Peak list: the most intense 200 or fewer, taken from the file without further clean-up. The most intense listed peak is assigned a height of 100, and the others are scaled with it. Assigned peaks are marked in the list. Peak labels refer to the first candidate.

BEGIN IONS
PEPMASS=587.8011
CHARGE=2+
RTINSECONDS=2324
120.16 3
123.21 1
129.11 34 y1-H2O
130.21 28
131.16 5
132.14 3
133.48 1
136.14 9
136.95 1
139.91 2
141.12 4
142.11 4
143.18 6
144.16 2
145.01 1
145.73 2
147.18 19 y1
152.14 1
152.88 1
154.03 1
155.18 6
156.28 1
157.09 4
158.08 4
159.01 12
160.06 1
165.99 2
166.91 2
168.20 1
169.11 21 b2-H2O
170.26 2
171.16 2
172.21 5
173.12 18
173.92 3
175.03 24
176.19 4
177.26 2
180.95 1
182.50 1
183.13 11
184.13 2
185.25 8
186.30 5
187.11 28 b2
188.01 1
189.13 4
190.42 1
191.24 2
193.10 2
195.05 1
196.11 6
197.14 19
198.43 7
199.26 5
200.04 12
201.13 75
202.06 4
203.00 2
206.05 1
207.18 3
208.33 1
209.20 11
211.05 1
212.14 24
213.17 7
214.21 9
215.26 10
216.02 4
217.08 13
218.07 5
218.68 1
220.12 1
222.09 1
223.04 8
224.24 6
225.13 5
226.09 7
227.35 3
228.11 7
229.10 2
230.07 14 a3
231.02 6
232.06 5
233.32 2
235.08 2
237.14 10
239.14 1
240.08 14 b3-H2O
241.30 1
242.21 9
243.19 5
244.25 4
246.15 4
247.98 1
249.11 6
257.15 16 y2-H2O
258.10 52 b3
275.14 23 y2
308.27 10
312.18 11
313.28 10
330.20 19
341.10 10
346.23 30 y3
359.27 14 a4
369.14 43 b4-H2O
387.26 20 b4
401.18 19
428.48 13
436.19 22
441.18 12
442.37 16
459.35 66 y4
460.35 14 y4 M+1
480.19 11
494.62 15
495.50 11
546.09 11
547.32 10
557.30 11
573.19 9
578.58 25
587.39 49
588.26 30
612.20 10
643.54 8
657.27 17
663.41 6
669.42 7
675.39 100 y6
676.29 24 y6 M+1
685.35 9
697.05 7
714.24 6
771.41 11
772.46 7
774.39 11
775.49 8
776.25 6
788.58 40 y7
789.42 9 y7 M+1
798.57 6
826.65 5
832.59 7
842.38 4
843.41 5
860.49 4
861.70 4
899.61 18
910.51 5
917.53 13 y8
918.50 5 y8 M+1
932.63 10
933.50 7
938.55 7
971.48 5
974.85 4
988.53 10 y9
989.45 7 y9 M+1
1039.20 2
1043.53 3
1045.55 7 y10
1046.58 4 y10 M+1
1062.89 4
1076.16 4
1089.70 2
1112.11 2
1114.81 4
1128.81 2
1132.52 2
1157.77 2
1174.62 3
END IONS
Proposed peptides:
#1 EGAELSELAQK - 99%
Modified residues: none; Formula: C49H83N13O20; Precursor mass error: -0.1 ppm; Share of listed intensity explained: 37%; Cleavages seen: 9 of 10; Organism: Mycolicibacterium smegmatis; Measured neutral mass: 1173.588 Da; Order taken from the database: S6-E7

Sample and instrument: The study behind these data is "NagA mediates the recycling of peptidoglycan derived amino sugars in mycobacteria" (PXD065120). Sample organism: Mycolicibacterium smegmatis. The sample: material: whole cells; medium: Middlebrook 7H9; time: mid-exponential phase (OD600 0.8); genotype: wild type. Proteolytic enzyme: trypsin. The mass spectrometer was Orbitrap Fusion. The fragment scans are low resolution (about ±0.5 m/z).